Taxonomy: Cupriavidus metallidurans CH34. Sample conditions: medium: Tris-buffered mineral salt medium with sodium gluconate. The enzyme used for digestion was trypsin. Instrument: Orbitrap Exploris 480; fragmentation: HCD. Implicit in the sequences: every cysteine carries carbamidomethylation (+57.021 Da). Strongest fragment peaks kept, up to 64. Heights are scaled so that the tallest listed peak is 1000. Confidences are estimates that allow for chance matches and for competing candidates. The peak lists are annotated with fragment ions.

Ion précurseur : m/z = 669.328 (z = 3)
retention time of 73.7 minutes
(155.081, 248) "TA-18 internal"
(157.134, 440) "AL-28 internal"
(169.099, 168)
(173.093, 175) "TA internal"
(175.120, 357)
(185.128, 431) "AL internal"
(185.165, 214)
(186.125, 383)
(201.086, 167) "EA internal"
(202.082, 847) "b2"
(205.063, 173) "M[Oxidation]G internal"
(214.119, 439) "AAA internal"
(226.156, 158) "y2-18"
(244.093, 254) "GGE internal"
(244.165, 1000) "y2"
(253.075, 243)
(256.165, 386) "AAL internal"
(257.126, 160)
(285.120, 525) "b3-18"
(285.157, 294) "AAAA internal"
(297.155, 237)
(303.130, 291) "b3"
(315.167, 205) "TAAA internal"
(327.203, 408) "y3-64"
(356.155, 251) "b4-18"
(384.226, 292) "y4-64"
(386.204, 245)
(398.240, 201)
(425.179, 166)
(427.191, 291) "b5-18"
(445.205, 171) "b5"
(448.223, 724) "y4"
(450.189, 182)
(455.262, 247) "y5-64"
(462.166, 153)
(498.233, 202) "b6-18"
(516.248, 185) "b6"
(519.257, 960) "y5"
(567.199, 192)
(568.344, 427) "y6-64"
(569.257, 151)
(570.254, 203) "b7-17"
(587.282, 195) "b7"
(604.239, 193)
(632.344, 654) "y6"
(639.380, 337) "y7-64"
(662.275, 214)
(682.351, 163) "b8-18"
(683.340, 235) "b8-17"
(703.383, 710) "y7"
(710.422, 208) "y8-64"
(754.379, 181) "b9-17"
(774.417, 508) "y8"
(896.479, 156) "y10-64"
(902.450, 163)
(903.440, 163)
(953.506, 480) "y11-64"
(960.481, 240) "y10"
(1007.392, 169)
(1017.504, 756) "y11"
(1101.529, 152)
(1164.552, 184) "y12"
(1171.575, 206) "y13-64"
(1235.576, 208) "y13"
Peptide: SNTAAAALAAM[Oxidation]GGEAALAGM[Oxidation]PK (99%)
PTMs: oxidation on M11 and oxidation on M20
Molecular formula: C82H140N24O30S2
Calculated mass: 2004.9609 Da
Explained intensity: 79%
Cleavages seen: 15 of 21
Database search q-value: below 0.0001
Protein: Protein translocase subunit SecA (secA, Q1LIN6)
Organism: Cupriavidus metallidurans
Measured neutral mass: 2004.962 Da